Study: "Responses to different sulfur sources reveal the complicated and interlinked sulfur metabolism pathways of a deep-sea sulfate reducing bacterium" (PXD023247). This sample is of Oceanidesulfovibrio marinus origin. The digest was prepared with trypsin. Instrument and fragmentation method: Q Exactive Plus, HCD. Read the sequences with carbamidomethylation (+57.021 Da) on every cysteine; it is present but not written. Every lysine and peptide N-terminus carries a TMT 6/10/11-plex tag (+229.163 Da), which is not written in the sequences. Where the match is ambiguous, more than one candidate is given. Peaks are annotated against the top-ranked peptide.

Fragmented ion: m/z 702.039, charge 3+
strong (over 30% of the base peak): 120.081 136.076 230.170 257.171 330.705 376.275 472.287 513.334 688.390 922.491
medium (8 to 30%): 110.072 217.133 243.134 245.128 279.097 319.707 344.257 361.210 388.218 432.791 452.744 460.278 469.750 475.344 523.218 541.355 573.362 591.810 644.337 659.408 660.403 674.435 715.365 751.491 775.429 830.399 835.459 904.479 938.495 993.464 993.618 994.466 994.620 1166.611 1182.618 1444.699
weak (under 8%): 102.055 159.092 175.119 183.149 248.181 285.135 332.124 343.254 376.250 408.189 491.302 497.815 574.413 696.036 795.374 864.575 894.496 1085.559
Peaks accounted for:
110.072 H immonium
120.081 F immonium
136.076 Y immonium
217.133 int. PF-28
230.170 intact tag
245.128 int. PF
257.171 y2^2
279.097 int. YD
285.135 int. FH
330.705 y3^2
361.210 b1
376.275 y1
388.218 y4^2
408.189 int. PFY
460.278 b2
469.750 y5^2
513.334 y2
523.218 int. PFYD
573.362 b3
591.810 y7^2
660.403 y3
688.390 b4
696.036 p-18^3
775.429 y4
835.459 b5
894.496 a6
904.479 b6-18
922.491 b6
938.495 y5
1085.559 y6
1166.611 b8
1182.618 y7
1444.699 b10
Leading candidate: MVIDFSPFYDFHK
Estimated probability: 99%
Alternative assignments: none close
Theoretical neutral mass: 2103.0905 Da
Cleavages seen: 12 of 12
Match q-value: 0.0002
From protein: Hsp20/alpha crystallin family protein (DQK91_13530, A0A6P1ZIB0)
Residues: 1-13
Protein's organism: Oceanidesulfovibrio marinus
Precursor neutral mass: 2103.095 Da
Residues whose order the peaks leave open: none